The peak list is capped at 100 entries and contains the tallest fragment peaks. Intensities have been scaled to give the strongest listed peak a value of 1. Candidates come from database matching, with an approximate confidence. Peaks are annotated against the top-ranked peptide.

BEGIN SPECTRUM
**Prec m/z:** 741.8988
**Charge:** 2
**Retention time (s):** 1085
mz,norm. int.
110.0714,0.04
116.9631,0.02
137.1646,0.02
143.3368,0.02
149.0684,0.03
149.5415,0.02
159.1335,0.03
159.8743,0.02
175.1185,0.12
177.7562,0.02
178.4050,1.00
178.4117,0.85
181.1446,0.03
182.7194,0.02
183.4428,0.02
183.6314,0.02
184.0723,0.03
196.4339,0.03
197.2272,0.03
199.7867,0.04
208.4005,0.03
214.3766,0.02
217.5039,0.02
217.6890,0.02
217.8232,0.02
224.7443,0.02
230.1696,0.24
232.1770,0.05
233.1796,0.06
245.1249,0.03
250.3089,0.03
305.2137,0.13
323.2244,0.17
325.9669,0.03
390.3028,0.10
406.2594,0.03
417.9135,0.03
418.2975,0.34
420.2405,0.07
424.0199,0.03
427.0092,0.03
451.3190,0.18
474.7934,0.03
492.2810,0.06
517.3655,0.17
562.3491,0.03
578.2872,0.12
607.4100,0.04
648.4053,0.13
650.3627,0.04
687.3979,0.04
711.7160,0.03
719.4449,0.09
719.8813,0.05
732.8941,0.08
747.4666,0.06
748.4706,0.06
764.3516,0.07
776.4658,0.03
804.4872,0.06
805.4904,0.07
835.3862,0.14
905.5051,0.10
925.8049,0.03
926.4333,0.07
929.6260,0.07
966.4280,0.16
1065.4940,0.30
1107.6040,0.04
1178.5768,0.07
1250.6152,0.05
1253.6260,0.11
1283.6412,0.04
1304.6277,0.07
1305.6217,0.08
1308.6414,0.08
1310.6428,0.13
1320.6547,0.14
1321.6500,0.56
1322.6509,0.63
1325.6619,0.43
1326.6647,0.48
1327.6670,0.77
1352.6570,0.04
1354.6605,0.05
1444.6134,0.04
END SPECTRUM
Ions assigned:
- 175.12: y1
- 578.29: y5
- 764.35: y7
- 835.39: y8
- 966.43: y9
- 1065.49: y10
- 418.30: b1
- 517.37: b2
- 648.41: b3
- 719.44: b4
- 776.47: b5
- 905.51: b6
- 1107.60: b8
- 245.12: y2-NH3
- 390.30: a1
- 748.47: a5
- 732.89: p-H2O++
- 305.21: whole tag
Matches:
1. [TMTpro]-LVMAGETTNSR	99%
Chemical formula: C55[13C]7H108N16[15N]2O21S
Calculated mass: 1481.7833 Da
Error: -0.1 ppm
Intensity explained: 22%
Backbone bonds with an ion: 8 of 10
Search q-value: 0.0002
Species: Homo sapiens
Precursor neutral mass: 1481.783 Da

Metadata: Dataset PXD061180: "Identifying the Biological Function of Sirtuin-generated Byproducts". Taxon: Homo sapiens. Experimental condition: strain: HCT116; material: cell lysate; extract: soluble fraction after 48-58 °C heat gradient; multiplexed treatments: water control, O-acetyl-ADP-ribose, ADP-ribose, nicotinamide, NAD, AMP (1 mM each). Enzymatic digestion was performed using trypsin. How were the spectra acquired? On Orbitrap Fusion Lumos, using HCD.